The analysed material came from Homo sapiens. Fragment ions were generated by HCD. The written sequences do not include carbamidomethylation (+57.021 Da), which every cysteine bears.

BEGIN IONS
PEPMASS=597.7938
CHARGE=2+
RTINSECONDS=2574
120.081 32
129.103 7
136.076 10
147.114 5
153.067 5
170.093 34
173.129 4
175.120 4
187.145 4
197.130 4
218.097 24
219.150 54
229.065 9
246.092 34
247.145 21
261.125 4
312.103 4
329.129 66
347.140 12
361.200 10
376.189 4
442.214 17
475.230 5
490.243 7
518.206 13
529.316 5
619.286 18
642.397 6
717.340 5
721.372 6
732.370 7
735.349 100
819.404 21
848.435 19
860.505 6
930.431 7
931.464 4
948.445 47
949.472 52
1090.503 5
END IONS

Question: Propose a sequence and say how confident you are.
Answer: FVESIEEWR (secure, 99%)

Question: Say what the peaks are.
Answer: {"175.120": "y1", "361.200": "y2", "490.243": "y3", "619.286": "y4", "732.370": "y5", "819.404": "y6", "948.445": "y7", "247.145": "b2", "376.189": "b3", "930.431": "y7-H2O", "219.150": "a2", "120.081": "Imm-F"}

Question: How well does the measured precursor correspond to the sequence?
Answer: Taking 597.7931 as the calculated m/z, the error equals +1.1 ppm.